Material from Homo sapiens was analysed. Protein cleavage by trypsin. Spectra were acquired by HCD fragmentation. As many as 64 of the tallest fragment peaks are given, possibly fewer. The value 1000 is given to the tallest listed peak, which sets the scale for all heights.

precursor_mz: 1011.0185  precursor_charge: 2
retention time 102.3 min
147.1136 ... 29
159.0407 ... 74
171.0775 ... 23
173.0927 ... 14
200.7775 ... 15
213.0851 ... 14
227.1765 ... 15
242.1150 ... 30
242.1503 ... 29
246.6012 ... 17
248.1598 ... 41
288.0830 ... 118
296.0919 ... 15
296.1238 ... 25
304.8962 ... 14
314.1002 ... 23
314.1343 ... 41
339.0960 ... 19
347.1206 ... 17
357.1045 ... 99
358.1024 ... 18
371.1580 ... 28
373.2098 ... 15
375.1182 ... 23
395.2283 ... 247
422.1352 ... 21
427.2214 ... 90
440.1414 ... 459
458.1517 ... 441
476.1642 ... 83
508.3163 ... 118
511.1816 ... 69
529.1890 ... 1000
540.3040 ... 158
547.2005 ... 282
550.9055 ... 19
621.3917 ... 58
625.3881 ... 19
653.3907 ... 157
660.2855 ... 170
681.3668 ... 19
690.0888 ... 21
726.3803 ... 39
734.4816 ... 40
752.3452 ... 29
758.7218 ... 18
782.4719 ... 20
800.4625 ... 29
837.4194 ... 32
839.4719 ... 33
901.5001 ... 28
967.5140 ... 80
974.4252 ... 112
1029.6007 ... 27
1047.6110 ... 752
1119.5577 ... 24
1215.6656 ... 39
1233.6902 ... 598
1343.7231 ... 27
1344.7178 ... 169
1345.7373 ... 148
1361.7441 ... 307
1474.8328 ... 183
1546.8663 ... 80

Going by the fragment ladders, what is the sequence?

The neutral mass is 2020.022 Da for the 2+ precursor at m/z 1011.0185.

y-ion series, C-terminus onward, starting at 19.018 (water plus a proton):
y1 147.1136: +128.0958 = K
y2 248.1598: +101.0462 = T
y3 395.2283: +147.0685 = F
y4 508.3163: +113.0880 = L/I
y5 621.3917: +113.0754 = L/I
y6 734.4816: +113.0899 = L/I
y ion 1047.6110: +313.1294 = an open gap
y ion 1233.6902: +186.0792 = W
y ion 1361.7441: +128.0539 = Q
y ion 1474.8328: +113.0887 = L/I
The whole peptide (MH+) lies 546.20 above the last y ion, matching an open gap

b ladder, read from the N-terminal end, beginning with a proton (1.007):
b1 159.0407: +158.0334 = D with the terminal +43.01
b2 288.0830: +129.0423 = E
b3 375.1182: +87.0352 = S
b4 476.1642: +101.0460 = T
b5 547.2005: +71.0363 = A
b6 660.2855: +113.0850 = L/I
b8 974.4252: +314.1397 = a gap (could be Q + W, in either order)

Reading, N- to C-terminus: [Carbamyl]-DESTALQW<313.1294>LLLFTK (unresolved stretches are given as masses). L stands for leucine or isoleucine, which have the same mass.

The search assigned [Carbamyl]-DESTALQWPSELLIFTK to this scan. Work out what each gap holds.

Gap 313.1294 -> PSE (313.127)
Total: 2020.015 Da calculated, 2020.022 Da from the precursor.

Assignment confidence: 99%
Labelled peaks:
147.1136 y_1
159.0407 b_1
173.0927 int(TA)
227.1765 int(LL)
242.1503 int(LQ)
248.1598 y_2
288.0830 b_2
296.1238 int(PSE-H2O)
314.1343 int(PSE)
347.1206 a_3
357.1045 b_3-H2O
373.2098 int(STAL)
375.1182 b_3
395.2283 y_3
427.2214 int(PSEL)
458.1517 b_4-H2O
476.1642 b_4
508.3163 y_4
529.1890 b_5-H2O
540.3040 int(PSELL)
547.2005 b_5
621.3917 y_5
653.3907 int(PSELLI)
660.2855 b_6
734.4816 y_6
974.4252 b_8
1029.6007 y_9-H2O
1047.6110 y_9
1215.6656 y_10-H2O
1233.6902 y_10
1343.7231 y_11-H2O
1344.7178 y_11-NH3
1361.7441 y_11
1474.8328 y_12